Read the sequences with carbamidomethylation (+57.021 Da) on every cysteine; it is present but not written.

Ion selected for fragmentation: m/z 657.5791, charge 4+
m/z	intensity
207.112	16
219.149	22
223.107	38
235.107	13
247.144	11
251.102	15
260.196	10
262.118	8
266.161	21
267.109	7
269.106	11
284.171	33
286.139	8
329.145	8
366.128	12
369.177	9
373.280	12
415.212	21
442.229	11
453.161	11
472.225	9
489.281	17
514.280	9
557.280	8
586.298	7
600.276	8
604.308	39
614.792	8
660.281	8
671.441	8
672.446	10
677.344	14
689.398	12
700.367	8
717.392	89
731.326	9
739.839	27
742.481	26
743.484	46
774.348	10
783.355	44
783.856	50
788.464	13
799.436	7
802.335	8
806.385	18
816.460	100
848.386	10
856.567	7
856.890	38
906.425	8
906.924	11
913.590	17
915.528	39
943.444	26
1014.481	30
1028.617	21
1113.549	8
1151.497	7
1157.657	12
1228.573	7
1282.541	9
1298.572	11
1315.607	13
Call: KFNVDLVVFSYSDVAHEYVMHK [99%]
Mods: none; Molecular formula: C122H179N29O34S; Precursor mass error: -0.6 ppm; Bonds covered: 17 of 21; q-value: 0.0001; Species: Coprothermobacter proteolyticus; Precursor neutral mass: 2626.287 Da; Stretches of unproven order: K1-V4, H21-K22
Marked peaks: 284.171 [y2], 415.212 [y3], 514.280 [y4], 677.344 [y5], 806.385 [y6], 943.444 [y7], 472.225 [y7^2], 1014.481 [y8], 1113.549 [y9], 557.280 [y9^2], 1228.573 [y10], 614.792 [y10^2], 1315.607 [y11], 739.839 [y12^2], 783.355 [y13^2], 856.890 [y14^2], 906.425 [y15^2], 489.281 [b4], 604.308 [b5], 717.392 [b6], 816.460 [b7], 915.528 [b8], 700.367 [b12^2], 266.161 [y2-H2O], 1298.572 [y11-NH3], 731.326 [y12-NH3^2], 774.348 [y13-H2O^2], 586.298 [b5-H2O], 799.436 [b7-NH3], 689.398 [a6], 788.464 [a7], 207.112 [internal FS-CO], 219.149 [internal VF-CO], 223.107 [internal SY-CO], 235.107 [internal FS], 247.144 [internal VF], 251.102 [internal SY], 262.118 [internal FN], 267.109 [internal HE], 269.106 [internal MH], 329.145 [internal NVD], 366.128 [internal YSD], 442.229 [internal NVDL], 453.161 [internal SYSD], 783.856 [y13^2 13C], 906.924 [y15^2 13C]
Probable co-eluting peptide: GVEDGIANAILIK [z=2] - 260.196 [y2], 286.139 [b3], 373.280 [y3], 671.441 [y6], 742.481 [y7]

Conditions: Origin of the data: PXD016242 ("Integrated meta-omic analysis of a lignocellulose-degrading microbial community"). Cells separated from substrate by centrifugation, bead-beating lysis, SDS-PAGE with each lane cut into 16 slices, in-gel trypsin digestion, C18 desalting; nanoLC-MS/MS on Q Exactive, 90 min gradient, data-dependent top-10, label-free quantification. Recorded for this sample: organism: SEM1b microbial consortium (Ruminiclostridium thermocellum, Coprothermobacter proteolyticus, Methanothermobacter thermautotrophicus and others); material: cells from culture; medium: spruce cellulose medium; time: 18 h. Digestion enzyme: trypsin. Measured on Q Exactive (HCD).